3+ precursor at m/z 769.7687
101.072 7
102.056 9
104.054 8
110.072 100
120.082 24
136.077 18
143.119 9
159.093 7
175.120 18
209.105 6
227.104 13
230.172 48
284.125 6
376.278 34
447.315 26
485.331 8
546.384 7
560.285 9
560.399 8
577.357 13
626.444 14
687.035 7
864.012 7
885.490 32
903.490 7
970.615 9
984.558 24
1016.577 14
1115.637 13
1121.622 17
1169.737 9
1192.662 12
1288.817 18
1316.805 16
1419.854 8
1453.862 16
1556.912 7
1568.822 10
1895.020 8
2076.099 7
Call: [TMT6plex]-AALIGDDVHAVLTLEGSVAAR, probability 0.90
Chemical formula: C98[13C]4H172N27[15N]O32
Calculated monoisotopic mass: 2306.2797 Da
Precursor mass error: +2.0 ppm
Intensity explained: 48%
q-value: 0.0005
Protein: Argininosuccinate lyase (argH, Q0K7M0)
Species: Cupriavidus necator
Neutral mass: 2306.284 Da
Annotated peaks:
101.072 7 none
102.056 9 Imm-E
104.054 8 none
110.072 100 Imm-H
120.082 24 none
136.077 18 none
143.119 9 none
159.093 7 none
175.120 18 y(1)
209.105 6 none
227.104 13 none
230.172 48 intact tag
284.125 6 none
376.278 34 none
447.315 26 none
485.331 8 b(3)
546.384 7 none
560.285 9 none
560.399 8 none
577.357 13 none
626.444 14 none
687.035 7 none
864.012 7 none
885.490 32 b(7)
903.490 7 y(9)
970.615 9 none
984.558 24 b(8)
1016.577 14 y(10)
1115.637 13 y(11)
1121.622 17 b(9)
1169.737 9 none
1192.662 12 b(10)
1288.817 18 none
1316.805 16 none
1419.854 8 none
1453.862 16 none
1556.912 7 none
1568.822 10 none
1895.020 8 none
2076.099 7 none

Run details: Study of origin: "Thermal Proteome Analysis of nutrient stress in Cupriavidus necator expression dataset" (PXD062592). Sampled organism(s): Cupriavidus necator H16. Experimental condition: strain: H16; material: cells. The digestion used trypsin. Instrument: Q Exactive. These are deconvoluted peaks, so an ion of higher charge, the precursor included, can appear at its 1+ m/z.